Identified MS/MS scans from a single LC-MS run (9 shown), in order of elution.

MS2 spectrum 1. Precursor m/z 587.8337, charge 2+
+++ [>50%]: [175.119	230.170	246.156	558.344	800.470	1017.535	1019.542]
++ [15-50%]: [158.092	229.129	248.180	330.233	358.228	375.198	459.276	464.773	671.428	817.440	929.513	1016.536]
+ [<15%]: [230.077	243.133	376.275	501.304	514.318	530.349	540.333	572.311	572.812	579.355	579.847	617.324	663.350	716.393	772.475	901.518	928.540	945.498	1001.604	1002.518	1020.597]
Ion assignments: y1-NH3 158.092 | y1 175.119 | y2-NH3 229.129 | cleaved tag 230.170 | int. LE 243.133 | y2 246.156 | a1 330.233 | b1 358.228 | y3 375.198 | b2 459.276 | a3 530.349 | b3-H2O 540.333 | b3 558.344 | y5 617.324 | b4 671.428 | y6 716.393 | a5 772.475 | b5 800.470 | y7 817.440 | a6 901.518 | b6 929.513
Potential peptides:
1. (+229.16)-QTVLEEAR	near certain, 99%

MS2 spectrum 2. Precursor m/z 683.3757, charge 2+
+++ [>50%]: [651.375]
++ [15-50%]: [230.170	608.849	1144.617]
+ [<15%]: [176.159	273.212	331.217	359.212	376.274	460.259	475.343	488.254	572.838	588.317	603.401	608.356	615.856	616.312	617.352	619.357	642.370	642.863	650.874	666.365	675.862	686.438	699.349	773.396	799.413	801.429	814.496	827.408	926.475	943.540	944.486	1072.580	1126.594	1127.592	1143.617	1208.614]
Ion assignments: cleaved tag 230.170 | a1 331.217 | b1 359.212 | y1 376.274 | a2 460.259 | y2 475.343 | b2 488.254 | a3 588.317 | y3 603.401 | b3 616.312 | parent-CH4SO^2 651.375 | y4-CH4SO 686.438 | b4-CH4SO 699.349 | y5-CH4SO 814.496 | b5-CH4SO 827.408 | b6-CH4SO 926.475 | y6-CH4SO 943.540
Potential peptides:
1. (+229.16)-EEQM(+15.99)QVK(+229.16)	near certain, 99%

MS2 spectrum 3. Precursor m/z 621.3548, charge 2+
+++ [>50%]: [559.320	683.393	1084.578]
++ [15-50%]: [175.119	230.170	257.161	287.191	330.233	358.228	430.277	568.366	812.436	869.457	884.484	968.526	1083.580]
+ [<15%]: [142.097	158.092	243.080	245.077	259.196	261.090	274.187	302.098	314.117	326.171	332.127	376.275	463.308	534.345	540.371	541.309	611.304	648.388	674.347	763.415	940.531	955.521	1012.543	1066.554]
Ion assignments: y1-NH3 158.092 | y1 175.119 | cleaved tag 230.170 | int. DE 245.077 | y2-NH3 257.161 | a1 259.196 | y2 274.187 | b1 287.191 | int. DEG 302.098 | int. PLD 326.171 | a2 330.233 | b2 358.228 | y4 430.277 | a4 540.371 | y5-H2O 541.309 | y5 559.320 | b4 568.366 | int. PLDEGV 611.304 | y6 674.347 | b5 683.393 | b6 812.436 | b7 869.457 | y8 884.484 | a8 940.531 | y9 955.521 | b8 968.526
Potential peptides:
1. (+229.16)-GAPLDEGVVR	near certain, 99%

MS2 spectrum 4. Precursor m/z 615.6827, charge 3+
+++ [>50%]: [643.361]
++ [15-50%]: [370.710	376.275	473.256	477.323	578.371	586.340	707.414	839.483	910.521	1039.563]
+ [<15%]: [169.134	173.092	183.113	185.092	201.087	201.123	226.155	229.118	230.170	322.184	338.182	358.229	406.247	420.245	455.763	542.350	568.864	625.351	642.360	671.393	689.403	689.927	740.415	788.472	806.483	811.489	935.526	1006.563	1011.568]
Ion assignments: int. AE-CO 173.092 | int. AE 201.087 | int. DL-CO 201.123 | int. DL 229.118 | cleaved tag 230.170 | b1 358.229 | y1 376.275 | b2 473.256 | y2 477.323 | y3 578.371 | b3 586.340 | b4-H2O 625.351 | b4 643.361 | y4-H2O 689.403 | y4 707.414 | b5 740.415 | y5-H2O 788.472 | y5 806.483 | a6 811.489 | b6 839.483 | b7 910.521 | y6 935.526 | y7 1006.563 | a8 1011.568 | b8 1039.563
Potential peptides:
1. (+229.16)-QDLGPVAEVETTK(+229.16)	near certain, 99%

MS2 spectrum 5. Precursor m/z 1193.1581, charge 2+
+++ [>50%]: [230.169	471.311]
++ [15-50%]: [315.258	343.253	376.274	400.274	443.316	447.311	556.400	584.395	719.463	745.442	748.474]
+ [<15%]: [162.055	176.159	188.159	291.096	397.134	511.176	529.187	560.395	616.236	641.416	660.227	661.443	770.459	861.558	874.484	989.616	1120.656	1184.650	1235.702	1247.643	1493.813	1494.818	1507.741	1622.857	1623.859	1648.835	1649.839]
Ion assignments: cleaved tag 230.169 | a1 315.258 | b1 343.253 | y1 376.274 | b2 400.274 | a3 443.316 | y2 447.311 | b3 471.311 | a4 556.400 | y3 560.395 | b4 584.395 | y4 661.443 | y5 748.474 | y6 861.558 | y7 989.616 | parent-NH3^2 1184.650
Potential peptides:
1. (+229.16)-IGAIYEGTTNM(+15.99)QLSTIAK(+229.16)	near certain, 99%

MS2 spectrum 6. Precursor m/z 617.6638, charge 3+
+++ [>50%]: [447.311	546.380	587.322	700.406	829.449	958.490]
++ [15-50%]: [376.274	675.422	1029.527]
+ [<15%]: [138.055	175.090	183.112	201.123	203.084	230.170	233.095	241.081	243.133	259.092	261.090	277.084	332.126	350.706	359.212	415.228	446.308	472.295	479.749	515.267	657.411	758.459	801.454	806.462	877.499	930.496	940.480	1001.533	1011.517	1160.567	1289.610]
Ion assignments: cleaved tag 230.170 | int. EE-H2O 241.081 | int. LE 243.133 | int. EE 259.092 | int. M(+15.99)E 277.084 | b1 359.212 | y1 376.274 | y2 447.311 | b2 472.295 | y3 546.380 | b3 587.322 | y4-H2O 657.411 | y4 675.422 | b4 700.406 | y5-CH4SO 758.459 | a5 801.454 | b5 829.449 | a6 930.496 | b6-H2O 940.480 | b6 958.490 | a7 1001.533 | b7-H2O 1011.517 | b7 1029.527
Potential peptides:
1. (+229.16)-ELDLEEAM(+15.99)EVAK(+229.16)	near certain, 99%

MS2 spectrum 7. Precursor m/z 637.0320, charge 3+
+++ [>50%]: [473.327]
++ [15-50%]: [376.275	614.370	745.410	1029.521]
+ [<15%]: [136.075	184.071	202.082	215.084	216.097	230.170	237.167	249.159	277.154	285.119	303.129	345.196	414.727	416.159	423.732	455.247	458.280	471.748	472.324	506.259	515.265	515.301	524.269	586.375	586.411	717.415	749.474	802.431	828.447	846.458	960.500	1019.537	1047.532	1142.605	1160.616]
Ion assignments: imm Y 136.075 | int. NS-H2O 184.071 | int. NS 202.082 | int. TN 216.097 | cleaved tag 230.170 | y2^2 237.167 | int. IY-CO 249.159 | int. IY 277.154 | int. TNS-H2O 285.119 | int. TNS 303.129 | b1 345.196 | y1 376.275 | b2 458.280 | y2 473.327 | b3 515.301 | a4 586.375 | y3 586.411 | b4 614.370 | a5 717.415 | b5 745.410 | y4 749.474 | b6-H2O 828.447 | b6 846.458 | b7 960.500 | a8 1019.537 | b8-H2O 1029.521 | b8 1047.532 | b9-H2O 1142.605 | b9 1160.616
Potential peptides:
1. (+229.16)-DIGVMTNSIYIPK(+229.16)	near certain, 99%

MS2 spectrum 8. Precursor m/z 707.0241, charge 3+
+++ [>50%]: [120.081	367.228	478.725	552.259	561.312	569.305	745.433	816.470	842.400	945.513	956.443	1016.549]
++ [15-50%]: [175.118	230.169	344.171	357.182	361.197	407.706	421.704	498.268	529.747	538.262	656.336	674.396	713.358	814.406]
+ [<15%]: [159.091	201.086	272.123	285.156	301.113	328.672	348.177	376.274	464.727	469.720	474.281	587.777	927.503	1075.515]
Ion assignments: imm F 120.081 | imm W 159.091 | y1 175.118 | int. AE 201.086 | cleaved tag 230.169 | int. AEA 272.123 | b3^2 285.156 | int. GEN 301.113 | b4^2 328.672 | y2-NH3 344.171 | b5-H2O^2 348.177 | b5^2 357.182 | y2 361.197 | b1 367.228 | b6^2 421.704 | b7-H2O^2 469.720 | y3 474.281 | b7^2 478.725 | b2 498.268 | b8^2 552.259 | y4 561.312 | b3 569.305 | b9^2 587.777 | b4 656.336 | y5 674.396 | b5 713.358 | y6 745.433 | a6 814.406 | y7 816.470 | b6 842.400 | y8-H2O 927.503 | y8 945.513 | b7 956.443 | y9 1016.549
Potential peptides:
1. (+229.16)-HMASGENFAEAALSLWR	near certain, 99%

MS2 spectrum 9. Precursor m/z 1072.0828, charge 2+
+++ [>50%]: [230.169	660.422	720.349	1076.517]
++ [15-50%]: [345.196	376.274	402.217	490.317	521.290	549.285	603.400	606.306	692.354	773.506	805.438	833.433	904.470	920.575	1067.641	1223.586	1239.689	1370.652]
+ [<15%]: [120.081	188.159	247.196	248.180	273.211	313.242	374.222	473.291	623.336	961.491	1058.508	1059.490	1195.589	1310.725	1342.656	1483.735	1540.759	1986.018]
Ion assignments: imm F 120.081 | cleaved tag 230.169 | b1 345.196 | a2 374.222 | y1 376.274 | b2 402.217 | y2-NH3 473.291 | y2 490.317 | a3 521.290 | b3 549.285 | y3 603.400 | b4 606.306 | y4 660.422 | a5 692.354 | b5 720.349 | y5 773.506 | a6 805.438 | b6 833.433 | b7 904.470 | y6 920.575 | b8 961.491 | b9-H2O 1058.508 | b9-NH3 1059.490 | y7 1067.641 | b9 1076.517 | a10 1195.589 | b10 1223.586 | y9 1239.689 | y10 1310.725 | a11 1342.656 | b11 1370.652 | b12 1483.735 | b13 1540.759
Potential peptides:
1. (+229.16)-DGFGNLAGDFFIGLNK(+229.16)	near certain, 99%

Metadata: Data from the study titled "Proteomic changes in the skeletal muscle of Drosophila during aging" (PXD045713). Organism of origin: Drosophila melanogaster. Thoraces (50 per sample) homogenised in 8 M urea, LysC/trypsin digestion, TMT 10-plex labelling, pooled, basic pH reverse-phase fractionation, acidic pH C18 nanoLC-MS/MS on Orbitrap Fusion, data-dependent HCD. Sample details: run type: fraction series; strain: w1118; material: thorax (skeletal muscle), male; mixed conditions: age 1 week and 8 weeks; fraction: 4. The sample was digested using trypsin. Which instrument and fragmentation? Orbitrap Fusion and HCD.